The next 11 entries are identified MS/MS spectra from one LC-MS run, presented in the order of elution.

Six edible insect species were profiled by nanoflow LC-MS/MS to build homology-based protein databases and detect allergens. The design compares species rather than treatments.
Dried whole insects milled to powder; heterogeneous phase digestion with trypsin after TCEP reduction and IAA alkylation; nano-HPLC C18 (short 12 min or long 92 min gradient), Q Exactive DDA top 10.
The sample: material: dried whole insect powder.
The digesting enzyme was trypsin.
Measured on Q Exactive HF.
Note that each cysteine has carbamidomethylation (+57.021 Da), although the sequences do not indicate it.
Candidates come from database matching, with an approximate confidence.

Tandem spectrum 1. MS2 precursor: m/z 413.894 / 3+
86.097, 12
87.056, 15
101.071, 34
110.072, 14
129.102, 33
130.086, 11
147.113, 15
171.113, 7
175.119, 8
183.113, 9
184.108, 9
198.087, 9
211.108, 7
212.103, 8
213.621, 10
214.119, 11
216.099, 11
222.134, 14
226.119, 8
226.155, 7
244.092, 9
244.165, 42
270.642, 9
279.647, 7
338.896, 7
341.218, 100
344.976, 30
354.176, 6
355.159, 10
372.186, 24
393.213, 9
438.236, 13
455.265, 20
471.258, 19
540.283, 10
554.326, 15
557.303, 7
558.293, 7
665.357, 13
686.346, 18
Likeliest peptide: KDQVSQVNPPK
Confidence: 99%
PTMs: none
Source protein: Myosin heavy chain isoform J (Mhc, A0A1B1NJB2)
Protein positions: 76-86
Fragment annotation: 147.113 [y1]; 244.165 [y2]; 341.218 [y3]; 171.113 [y3++]; 455.265 [y4]; 554.326 [y5]; 372.186 [b3]; 471.258 [b4]; 558.293 [b5]; 279.647 [b5++]; 686.346 [b6]; 393.213 [b7++]; 129.102 [y1-H2O]; 130.086 [y1-NH3]; 226.155 [y2-H2O]; 438.236 [y4-NH3]; 665.357 [y6-NH3]; 226.119 [b2-H2O]; 354.176 [b3-H2O]; 355.159 [b3-NH3]; 540.283 [b5-H2O]; 270.642 [b5-H2O++]; 184.108 [int(NP-CO)]; 198.087 [int(SQ-H2O)]; 212.103 [int(NP)]; 214.119 [int(VN)]; 216.099 [int(SQ)]; 244.092 [int(DQ)]; 87.056 [immonium N]; 101.071 [immonium Q]

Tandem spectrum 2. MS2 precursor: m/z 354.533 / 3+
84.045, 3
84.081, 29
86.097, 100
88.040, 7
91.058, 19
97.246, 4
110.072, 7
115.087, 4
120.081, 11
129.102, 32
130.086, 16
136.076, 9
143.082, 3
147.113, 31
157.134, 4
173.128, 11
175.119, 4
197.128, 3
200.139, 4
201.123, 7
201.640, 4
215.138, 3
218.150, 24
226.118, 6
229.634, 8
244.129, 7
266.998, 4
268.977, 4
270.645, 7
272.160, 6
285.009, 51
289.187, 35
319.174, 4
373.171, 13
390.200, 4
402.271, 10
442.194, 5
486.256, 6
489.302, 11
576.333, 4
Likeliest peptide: DKEISSLAAK
Confidence: 99%
PTMs: none
Source protein: Myosin heavy chain isoform L (Mhc, A0A1B1NJ80)
Protein positions: 1091-1100
Fragment annotation: 147.113 [y1]; 218.150 [y2]; 289.187 [y3]; 402.271 [y4]; 201.640 [y4++]; 489.302 [y5]; 576.333 [y6]; 244.129 [b2]; 373.171 [b3]; 486.256 [b4]; 129.102 [y1-H2O]; 130.086 [y1-NH3]; 200.139 [y2-H2O]; 201.123 [y2-NH3]; 272.160 [y3-NH3]; 226.118 [b2-H2O]; 88.040 [a1]; 115.087 [int(AA-CO)]; 143.082 [int(AA)]; 84.045 [immonium E-H2O]; 84.081 [immonium K-NH3]; 86.097 [immonium L/I]

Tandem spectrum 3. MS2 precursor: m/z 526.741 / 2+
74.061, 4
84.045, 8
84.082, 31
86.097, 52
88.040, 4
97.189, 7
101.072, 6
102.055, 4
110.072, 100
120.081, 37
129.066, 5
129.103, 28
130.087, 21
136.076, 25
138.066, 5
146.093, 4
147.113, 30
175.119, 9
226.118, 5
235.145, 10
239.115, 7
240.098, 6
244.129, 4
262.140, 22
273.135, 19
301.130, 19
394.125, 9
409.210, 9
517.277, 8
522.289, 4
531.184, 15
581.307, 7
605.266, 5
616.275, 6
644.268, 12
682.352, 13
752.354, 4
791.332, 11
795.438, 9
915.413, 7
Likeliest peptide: HYDDLFDK
Confidence: 99%
PTMs: none
Source protein: Vitellogenin B (A0A4Y5R7W2)
Protein positions: 644-651
Fragment annotation: 147.113 [y1]; 262.140 [y2]; 409.210 [y3]; 522.289 [y4]; 752.354 [y6]; 915.413 [y7]; 301.130 [b2]; 531.184 [b4]; 644.268 [b5]; 791.332 [b6]; 129.103 [y1-H2O]; 130.087 [y1-NH3]; 244.129 [y2-H2O]; 273.135 [a2]; 616.275 [a5]; 394.125 [int(YDD)]; 84.082 [immonium K-NH3]; 86.097 [immonium L/I]; 88.040 [immonium D]; 110.072 [immonium H]; 120.081 [immonium F]; 136.076 [immonium Y]

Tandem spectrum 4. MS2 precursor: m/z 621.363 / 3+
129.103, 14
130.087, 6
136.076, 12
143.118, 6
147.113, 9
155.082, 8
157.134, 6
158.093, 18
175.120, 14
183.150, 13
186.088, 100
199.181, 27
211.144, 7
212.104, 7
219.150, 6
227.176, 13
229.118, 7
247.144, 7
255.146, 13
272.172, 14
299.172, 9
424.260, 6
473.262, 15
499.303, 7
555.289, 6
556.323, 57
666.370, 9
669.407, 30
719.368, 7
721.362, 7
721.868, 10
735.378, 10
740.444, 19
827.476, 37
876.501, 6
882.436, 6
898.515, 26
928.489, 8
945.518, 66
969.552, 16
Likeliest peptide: QQKLQGPLAASAIGNIPR
Confidence: 99%
PTMs: none
Source protein: Vitellogenin B (A0A4Y5R7W2)
Protein positions: 60-77
Fragment annotation: 175.120 [y1]; 272.172 [y2]; 499.303 [y4]; 556.323 [y5]; 669.407 [y6]; 740.444 [y7]; 827.476 [y8]; 898.515 [y9]; 969.552 [y10]; 158.093 [y1-NH3]; 255.146 [y2-NH3]; 876.501 [b8-NH3]; 299.172 [int(LQG)]

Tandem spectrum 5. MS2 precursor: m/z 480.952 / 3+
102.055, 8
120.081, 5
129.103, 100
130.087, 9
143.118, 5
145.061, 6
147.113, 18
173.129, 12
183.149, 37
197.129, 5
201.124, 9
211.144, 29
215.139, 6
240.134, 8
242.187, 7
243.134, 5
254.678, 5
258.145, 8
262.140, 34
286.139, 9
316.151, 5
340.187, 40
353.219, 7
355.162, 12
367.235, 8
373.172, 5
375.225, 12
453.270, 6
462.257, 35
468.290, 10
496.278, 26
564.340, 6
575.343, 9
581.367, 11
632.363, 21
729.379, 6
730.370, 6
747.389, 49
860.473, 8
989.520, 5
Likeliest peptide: IKPLEIDGLSLDK
Confidence: 99%
PTMs: none
Source protein: TnT (TpnT, A0A7D5FZP1)
Protein positions: 183-195
Fragment annotation: 147.113 [y1]; 262.140 [y2]; 375.225 [y3]; 462.257 [y4]; 575.343 [y5]; 632.363 [y6]; 747.389 [y7]; 860.473 [y8]; 989.520 [y9]; 242.187 [b2]; 581.367 [b5]; 129.103 [y1-H2O]; 130.087 [y1-NH3]; 729.379 [y7-H2O]; 730.370 [y7-NH3]; 564.340 [b5-NH3]; 240.134 [int(GLS-H2O)]; 258.145 [int(GLS)]; 286.139 [int(IDG)]; 316.151 [int(SLD)]; 340.187 [int(PLE)]; 373.172 [int(DGLS)]; 453.270 [int(PLEI)]; 102.055 [immonium E]

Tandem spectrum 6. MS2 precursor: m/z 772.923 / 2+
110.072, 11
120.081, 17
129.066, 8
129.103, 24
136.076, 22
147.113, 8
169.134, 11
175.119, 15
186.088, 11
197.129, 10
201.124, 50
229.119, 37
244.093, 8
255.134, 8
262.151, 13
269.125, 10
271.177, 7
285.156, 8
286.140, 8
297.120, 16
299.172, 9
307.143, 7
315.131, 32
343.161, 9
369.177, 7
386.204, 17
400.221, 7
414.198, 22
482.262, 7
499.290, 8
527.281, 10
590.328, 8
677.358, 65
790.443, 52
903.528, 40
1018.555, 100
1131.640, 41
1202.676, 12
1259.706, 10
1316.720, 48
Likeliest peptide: VEGGAIDLISNTISR
Confidence: 99%
PTMs: none
Source protein: Glycerol-3-phosphate dehydrogenase [NAD(+)] (Gpdh, O96558)
Protein positions: 126-140
Fragment annotation: 175.119 [y1]; 262.151 [y2]; 590.328 [y5]; 677.358 [y6]; 790.443 [y7]; 903.528 [y8]; 1018.555 [y9]; 1131.640 [y10]; 1202.676 [y11]; 1259.706 [y12]; 1316.720 [y13]; 229.119 [b2]; 286.140 [b3]; 343.161 [b4]; 414.198 [b5]; 527.281 [b6]; 201.124 [a2]; 386.204 [a5]; 499.290 [a6]; 129.066 [int(GA)]; 186.088 [int(GGA)]; 244.093 [int(EGG)]; 299.172 [int(GGAI)]; 315.131 [int(EGGA)]

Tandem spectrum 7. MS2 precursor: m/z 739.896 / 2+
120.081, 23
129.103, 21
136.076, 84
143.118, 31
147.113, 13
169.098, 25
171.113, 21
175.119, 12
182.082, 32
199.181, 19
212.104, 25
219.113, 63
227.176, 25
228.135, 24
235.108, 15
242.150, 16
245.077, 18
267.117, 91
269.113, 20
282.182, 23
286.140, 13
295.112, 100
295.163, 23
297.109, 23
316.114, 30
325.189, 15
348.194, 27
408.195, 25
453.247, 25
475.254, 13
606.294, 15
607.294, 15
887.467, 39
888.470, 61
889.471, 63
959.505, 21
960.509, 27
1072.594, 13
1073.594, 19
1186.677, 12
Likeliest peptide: YMILAPAIMQAEK
Confidence: 99%
PTMs: none
Source protein: Myosin heavy chain isoform F (Mhc, A0A1B1NJ54)
Protein positions: 729-741
Fragment annotation: 147.113 [y1]; 475.254 [y4]; 606.294 [y5]; 887.467 [y8]; 295.112 [b2]; 408.195 [b3]; 129.103 [y1-H2O]; 267.117 [a2]; 282.182 [int(LAP)]; 136.076 [immonium Y]

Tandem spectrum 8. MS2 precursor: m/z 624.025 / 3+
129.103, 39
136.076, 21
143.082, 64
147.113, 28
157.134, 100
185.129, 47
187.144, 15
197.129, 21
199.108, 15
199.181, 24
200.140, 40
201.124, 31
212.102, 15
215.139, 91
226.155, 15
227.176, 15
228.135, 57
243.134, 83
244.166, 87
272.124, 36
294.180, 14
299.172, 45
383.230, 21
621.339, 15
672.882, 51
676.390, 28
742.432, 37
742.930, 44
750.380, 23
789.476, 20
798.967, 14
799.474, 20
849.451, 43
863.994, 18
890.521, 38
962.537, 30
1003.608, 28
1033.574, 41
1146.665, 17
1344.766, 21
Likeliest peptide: ALNLNPTLAIVEKMGGTK
Confidence: 99%
PTMs: none
Source protein: Myosin light chain alkali (A0A9E7YV02)
Protein positions: 38-55
Fragment annotation: 147.113 [y1]; 621.339 [y6]; 750.380 [y7]; 849.451 [y8]; 962.537 [y9]; 1033.574 [y10]; 1146.665 [y11]; 1344.766 [y13]; 672.882 [y13++]; 185.129 [b2]; 299.172 [b3]; 129.103 [y1-H2O]; 157.134 [a2]; 383.230 [int(PTLA)]

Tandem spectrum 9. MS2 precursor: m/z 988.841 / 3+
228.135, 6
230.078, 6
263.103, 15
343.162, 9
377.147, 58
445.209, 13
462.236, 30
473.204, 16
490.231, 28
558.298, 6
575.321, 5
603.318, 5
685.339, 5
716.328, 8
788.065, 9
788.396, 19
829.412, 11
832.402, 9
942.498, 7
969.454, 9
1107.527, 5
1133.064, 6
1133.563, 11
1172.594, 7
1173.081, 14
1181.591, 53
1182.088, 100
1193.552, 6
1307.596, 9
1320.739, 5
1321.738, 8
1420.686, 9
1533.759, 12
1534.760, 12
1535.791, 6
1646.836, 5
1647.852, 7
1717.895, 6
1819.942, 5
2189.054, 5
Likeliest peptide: FDNIIPPYDATAILLNSHHFFTFDR
Confidence: 99%
PTMs: none
Source protein: Apolipophorins (Q9U943)
Protein positions: 2806-2830
Fragment annotation: 685.339 [y5]; 343.162 [y5++]; 832.402 [y6]; 969.454 [y7]; 1193.552 [y9]; 1307.596 [y10]; 1420.686 [y11]; 1533.759 [y12]; 1646.836 [y13]; 1717.895 [y14]; 1133.064 [y19++]; 1181.591 [y20++]; 263.103 [b2]; 377.147 [b3]; 490.231 [b4]; 603.318 [b5]; 1172.594 [y20-H2O++]; 1173.081 [y20-NH3++]; 473.204 [b4-NH3]; 462.236 [a4]; 575.321 [a5]; 228.135 [int(NI)]; 230.078 [int(DN)]; 1133.563 [y19++ 13C]; 1182.088 [y20++ 13C]; 1534.760 [y12 13C]; 1647.852 [y13 13C]

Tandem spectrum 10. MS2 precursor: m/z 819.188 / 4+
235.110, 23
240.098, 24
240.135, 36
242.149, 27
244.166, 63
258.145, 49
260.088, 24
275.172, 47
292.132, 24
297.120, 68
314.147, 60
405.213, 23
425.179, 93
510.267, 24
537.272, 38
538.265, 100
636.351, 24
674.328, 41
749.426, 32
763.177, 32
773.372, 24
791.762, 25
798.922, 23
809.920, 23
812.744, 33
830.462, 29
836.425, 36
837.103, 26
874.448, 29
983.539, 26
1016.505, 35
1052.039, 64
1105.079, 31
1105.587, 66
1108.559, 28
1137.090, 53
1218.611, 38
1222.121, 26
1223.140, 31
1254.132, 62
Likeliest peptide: QGQQLVLAYGLADSVRVEIADLIM[Oxidation]HFDQK
Confidence: 90%
PTMs: oxidation on M24
Source protein: Vitellogenin B (A0A4Y5R7W2)
Protein positions: 1156-1184
Fragment annotation: 275.172 [y2]; 537.272 [y4]; 674.328 [y5]; 1016.505 [y17++]; 1052.039 [y18++]; 1108.559 [y19++]; 1137.090 [y20++]; 1218.611 [y21++]; 812.744 [y21+++]; 1254.132 [y22++]; 836.425 [y22+++]; 314.147 [b3]; 258.145 [y2-NH3]; 297.120 [b3-NH3]; 425.179 [b4-NH3]; 538.265 [b5-NH3]; 636.351 [b6-H2O]; 749.426 [b7-H2O]; 983.539 [b9-H2O]; 1105.079 [b21-H2O++]; 1105.587 [b21-NH3++]; 235.110 [int(AY)]; 242.149 [int(QL)]; 292.132 [int(AYG)]; 405.213 [int(LAYG)]

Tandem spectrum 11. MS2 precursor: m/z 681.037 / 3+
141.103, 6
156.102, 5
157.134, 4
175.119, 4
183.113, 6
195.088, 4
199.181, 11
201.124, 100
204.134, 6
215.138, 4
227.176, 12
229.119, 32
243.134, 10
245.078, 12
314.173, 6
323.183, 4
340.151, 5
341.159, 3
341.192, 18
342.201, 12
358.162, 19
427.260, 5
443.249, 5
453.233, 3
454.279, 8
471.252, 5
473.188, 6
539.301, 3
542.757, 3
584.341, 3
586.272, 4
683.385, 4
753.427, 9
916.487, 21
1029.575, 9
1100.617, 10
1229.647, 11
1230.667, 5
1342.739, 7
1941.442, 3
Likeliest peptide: DLEDLIIEAIYADIIHGK
Confidence: 99%
PTMs: none
Fragment annotation: 204.134 [y2]; 341.192 [y3]; 454.279 [y4]; 753.427 [y7]; 916.487 [y8]; 1029.575 [y9]; 1100.617 [y10]; 1229.647 [y11]; 1342.739 [y12]; 229.119 [b2]; 358.162 [b3]; 473.188 [b4]; 586.272 [b5]; 323.183 [y3-H2O]; 340.151 [b3-H2O]; 201.124 [a2]; 195.088 [int(HG)]; 199.181 [int(LI-CO)]; 215.138 [int(LE-CO)]; 227.176 [int(LI)]; 243.134 [int(LE)]; 245.078 [int(ED)]; 314.173 [int(IEA)]; 342.201 [int(DLI)]